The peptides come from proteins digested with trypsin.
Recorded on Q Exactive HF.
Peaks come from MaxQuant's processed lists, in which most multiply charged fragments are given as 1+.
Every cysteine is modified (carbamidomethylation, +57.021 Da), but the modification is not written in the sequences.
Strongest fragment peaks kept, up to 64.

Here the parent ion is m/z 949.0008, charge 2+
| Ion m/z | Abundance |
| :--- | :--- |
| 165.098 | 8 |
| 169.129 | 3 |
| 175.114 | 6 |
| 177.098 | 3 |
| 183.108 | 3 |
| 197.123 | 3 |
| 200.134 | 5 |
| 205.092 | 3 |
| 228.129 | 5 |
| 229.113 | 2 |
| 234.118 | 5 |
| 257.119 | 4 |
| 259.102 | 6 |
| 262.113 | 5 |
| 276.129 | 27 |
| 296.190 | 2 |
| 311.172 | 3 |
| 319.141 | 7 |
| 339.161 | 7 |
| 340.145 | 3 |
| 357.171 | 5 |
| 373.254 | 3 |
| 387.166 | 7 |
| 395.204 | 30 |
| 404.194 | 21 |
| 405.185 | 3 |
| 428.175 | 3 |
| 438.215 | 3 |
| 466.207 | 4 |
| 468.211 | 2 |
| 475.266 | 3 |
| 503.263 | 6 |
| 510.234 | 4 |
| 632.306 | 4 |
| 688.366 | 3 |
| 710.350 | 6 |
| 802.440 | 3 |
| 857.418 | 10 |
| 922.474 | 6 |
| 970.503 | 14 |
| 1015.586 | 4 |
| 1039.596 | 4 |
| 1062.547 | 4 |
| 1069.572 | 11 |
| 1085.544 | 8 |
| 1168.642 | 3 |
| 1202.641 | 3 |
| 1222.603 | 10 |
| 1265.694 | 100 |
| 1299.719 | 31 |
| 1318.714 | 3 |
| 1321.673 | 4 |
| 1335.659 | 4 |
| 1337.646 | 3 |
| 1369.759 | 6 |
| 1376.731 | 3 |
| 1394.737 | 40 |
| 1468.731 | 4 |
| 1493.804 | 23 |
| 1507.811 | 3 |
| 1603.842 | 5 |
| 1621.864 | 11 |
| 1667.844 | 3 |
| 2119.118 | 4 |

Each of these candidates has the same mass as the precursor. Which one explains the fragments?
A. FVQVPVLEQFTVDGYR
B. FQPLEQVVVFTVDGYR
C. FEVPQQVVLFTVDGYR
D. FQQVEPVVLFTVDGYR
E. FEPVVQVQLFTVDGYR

D, i.e. FQQVEPVVLFTVDGYR. Matching b and y ions: 4 for A, 5 for B, 7 for C, 14 for D and 5 for E.

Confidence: 99%
Identified fragments:
387.166: b(3)-NH3
395.204: y(3)
404.194: b(3)
475.266: a(4)
503.263: b(4)
510.234: y(4)
632.306: b(5)
710.350: y(6)
857.418: y(7)
970.503: y(8)
1069.572: y(9)
1168.642: y(10)
1265.694: y(11)
1369.759: b(12)-H2O
1376.731: y(12)-H2O
1394.737: y(12)
1493.804: y(13)
1603.842: y(14)-H2O
1621.864: y(14)